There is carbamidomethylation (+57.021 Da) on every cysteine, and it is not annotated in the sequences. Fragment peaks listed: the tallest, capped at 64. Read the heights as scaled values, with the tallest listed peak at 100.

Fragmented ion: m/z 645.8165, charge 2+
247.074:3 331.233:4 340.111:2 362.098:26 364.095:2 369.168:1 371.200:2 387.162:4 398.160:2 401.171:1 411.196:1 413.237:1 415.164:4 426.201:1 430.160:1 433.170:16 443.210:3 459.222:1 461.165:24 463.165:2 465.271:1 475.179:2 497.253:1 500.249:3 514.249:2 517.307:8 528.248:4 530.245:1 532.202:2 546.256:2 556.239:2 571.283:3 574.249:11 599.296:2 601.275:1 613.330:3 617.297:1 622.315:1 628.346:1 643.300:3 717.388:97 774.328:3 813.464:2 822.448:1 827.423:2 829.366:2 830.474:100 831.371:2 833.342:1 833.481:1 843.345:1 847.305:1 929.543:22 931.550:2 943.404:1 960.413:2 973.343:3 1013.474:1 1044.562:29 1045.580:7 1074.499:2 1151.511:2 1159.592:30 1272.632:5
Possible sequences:
#1 MDDVLAEWLAK, secure, 99%
Modified residues: none | Calculated monoisotopic mass: 1289.6326 Da | Mass error: -10.9 ppm | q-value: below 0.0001 | Organism: Periconia digitata | Observed mass: 1289.618 Da
Matched peaks:
830.474 → y7
717.388 → y6
1159.592 → y10
1044.562 → y9
362.098 → b3
461.165 → b4
929.543 → y8
433.170 → a4
574.249 → b5
517.307 → y4
387.162 → int AEW
331.233 → y3
571.283 → y10-18^2+
443.210 → int DDVL
774.328 → b7
500.249 → int LAEW
247.074 → b2
546.256 → a5
556.239 → b5-18
960.413 → b8
413.237 → int VLAE
628.346 → y5-18
465.271 → y8^2+

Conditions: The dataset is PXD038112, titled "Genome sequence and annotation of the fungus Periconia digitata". The sample was obtained from Periconia digitata. Sample conditions: strain: Y3 (CNCM I-4278); material: mycelium. The proteins had been digested by trypsin. The instrument used was timsTOF Pro.